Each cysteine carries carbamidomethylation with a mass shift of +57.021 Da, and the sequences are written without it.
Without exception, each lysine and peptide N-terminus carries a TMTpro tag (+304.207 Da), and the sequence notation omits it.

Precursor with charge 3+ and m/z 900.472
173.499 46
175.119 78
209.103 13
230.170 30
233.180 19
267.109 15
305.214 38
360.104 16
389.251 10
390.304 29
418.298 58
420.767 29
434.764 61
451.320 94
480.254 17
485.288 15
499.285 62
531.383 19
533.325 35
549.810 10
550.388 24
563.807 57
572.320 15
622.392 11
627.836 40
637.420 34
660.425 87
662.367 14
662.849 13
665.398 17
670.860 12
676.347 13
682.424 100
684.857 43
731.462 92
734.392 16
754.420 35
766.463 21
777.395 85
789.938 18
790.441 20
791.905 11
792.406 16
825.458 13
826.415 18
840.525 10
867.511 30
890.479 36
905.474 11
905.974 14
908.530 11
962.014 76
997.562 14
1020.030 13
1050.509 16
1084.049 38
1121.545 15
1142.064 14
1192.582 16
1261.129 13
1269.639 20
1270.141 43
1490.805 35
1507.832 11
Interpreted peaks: y(1) +R 175.119 | y(3) +TL 389.251 | y(6) +PPV 682.424 | y(15) 1507.832 | y(15)²⁺ 754.420 | y(16)²⁺ +A 789.938 | y(17)²⁺ +A 825.458 | y(18)²⁺ +C 905.474 | y(19)²⁺ +L 962.014 | y(21)²⁺ +ED 1084.049 | b(1) +L 418.298 | b(2) +D 533.325 | b(3) +E 662.367 | b(4) +D 777.395 | b(5) +L 890.479 | b(6) +C 1050.509 | b(7) +A 1121.545 | b(8) +A 1192.582 | y(6)-NH3 665.398 | y(8)-NH3 908.530 | y(15)-NH3 1490.805 | a(1) 390.304 | int. DED 360.104 | whole tag 305.214 | y(16)²⁺ 13C 790.441 | y(18)²⁺ 13C 905.974
Assignment: LDEDLCAAPANGGSVSRPPVTLR
P(correct): 99%
Lower-ranked matches: none in contention
Modified residues: only the fixed ones
Monoisotopic mass: 2698.4033 Da
Order not shown by the fragments: P9-R17, P18-V20, T21-L22
Probably mixed in: LLEAHEEQNVDSYTESVK (3+, m/z 900.47): y(1) 451.320 | b(2) 531.383 | y(2) 550.388 | y(3) 637.420 | b(3) 660.425 | b(4) 731.462 | y(4) 766.463 | y(5) 867.511 | b(6) 997.562

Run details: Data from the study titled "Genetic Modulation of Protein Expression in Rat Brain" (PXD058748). Sample: Rattus norvegicus. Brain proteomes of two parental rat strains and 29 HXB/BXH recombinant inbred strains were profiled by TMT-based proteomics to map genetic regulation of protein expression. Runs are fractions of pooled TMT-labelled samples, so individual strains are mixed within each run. Conditions of this sample: material: whole brain. Protease for the digest: trypsin. MS2 spectra: HCD, acquired on Orbitrap Fusion.